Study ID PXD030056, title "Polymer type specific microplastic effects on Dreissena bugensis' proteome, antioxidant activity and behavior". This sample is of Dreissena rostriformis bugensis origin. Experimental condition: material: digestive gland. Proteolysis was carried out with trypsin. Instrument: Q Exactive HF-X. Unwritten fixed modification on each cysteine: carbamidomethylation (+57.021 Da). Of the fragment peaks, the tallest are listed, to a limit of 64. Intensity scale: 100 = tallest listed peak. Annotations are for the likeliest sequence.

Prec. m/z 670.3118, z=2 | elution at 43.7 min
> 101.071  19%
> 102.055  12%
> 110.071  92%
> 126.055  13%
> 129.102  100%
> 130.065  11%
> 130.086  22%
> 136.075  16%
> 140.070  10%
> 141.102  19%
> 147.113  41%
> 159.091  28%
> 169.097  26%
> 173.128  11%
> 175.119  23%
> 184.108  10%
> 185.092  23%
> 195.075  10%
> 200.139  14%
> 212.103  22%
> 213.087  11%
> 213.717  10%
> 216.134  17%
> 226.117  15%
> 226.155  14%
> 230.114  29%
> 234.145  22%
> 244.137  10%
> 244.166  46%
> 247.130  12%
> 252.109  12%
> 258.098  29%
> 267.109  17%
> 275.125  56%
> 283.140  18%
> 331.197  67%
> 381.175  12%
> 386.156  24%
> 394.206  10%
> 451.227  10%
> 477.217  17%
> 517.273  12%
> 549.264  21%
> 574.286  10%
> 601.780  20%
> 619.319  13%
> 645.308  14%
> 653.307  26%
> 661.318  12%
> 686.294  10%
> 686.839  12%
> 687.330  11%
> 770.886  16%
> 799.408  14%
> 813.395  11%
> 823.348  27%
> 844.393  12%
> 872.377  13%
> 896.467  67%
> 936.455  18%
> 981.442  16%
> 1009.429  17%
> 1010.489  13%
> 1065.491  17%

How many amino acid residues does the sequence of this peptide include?
The peptide is 11 residues long.

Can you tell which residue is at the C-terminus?
The residue is lysine (K).

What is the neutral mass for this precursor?
1338.609 Da, found by subtracting 1.00728 from the m/z and multiplying the difference by 2.

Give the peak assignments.
147.11 y1; 234.15 y2; 331.20 y3; 517.27 y4; 936.46 y8; 1065.49 y9; 601.78 y10^2; 275.13 b2; 823.35 b7; 1009.43 b8; 129.10 y1-H2O; 130.09 y1-NH3; 216.13 y2-H2O; 386.16 b3-H2O; 247.13 a2; 102.06 immonium E; 110.07 immonium H; 159.09 immonium W

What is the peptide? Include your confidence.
{"HHEGFTNWPSK": "99%"}

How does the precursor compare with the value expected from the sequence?
Calc. m/z 670.3125, error -1.1 ppm.